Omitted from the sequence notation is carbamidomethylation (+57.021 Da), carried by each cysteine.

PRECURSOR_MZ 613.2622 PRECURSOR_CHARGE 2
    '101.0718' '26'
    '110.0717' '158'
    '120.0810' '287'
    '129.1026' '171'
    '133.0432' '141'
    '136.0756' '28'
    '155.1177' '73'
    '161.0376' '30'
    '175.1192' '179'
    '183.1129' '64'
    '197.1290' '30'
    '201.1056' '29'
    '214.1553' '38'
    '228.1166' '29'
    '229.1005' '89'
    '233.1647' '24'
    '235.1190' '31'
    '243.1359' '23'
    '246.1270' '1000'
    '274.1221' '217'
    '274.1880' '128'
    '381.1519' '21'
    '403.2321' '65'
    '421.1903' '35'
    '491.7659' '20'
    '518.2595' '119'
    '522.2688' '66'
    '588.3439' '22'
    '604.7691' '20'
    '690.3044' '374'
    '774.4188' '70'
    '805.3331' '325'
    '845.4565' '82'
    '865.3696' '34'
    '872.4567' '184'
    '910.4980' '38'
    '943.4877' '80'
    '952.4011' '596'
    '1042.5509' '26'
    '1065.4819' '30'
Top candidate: CLFDGDDEVR
Estimated confidence: high, 99%
Formula: C50H76N14O20S; Theoretical neutral mass: 1224.5081 Da; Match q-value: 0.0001; Observed mass: 1224.510 Da
What each peak is:
y1: 175.1192
y2: 274.1880
y3: 403.2321
y4: 518.2595
y6: 690.3044
y7: 805.3331
y8: 952.4011
y9: 1065.4819
b2: 274.1221
b3: 421.1903
a1: 133.0432
a2: 246.1270
Imm-F: 120.0810

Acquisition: The protease used was trypsin. The data come from Q Exactive.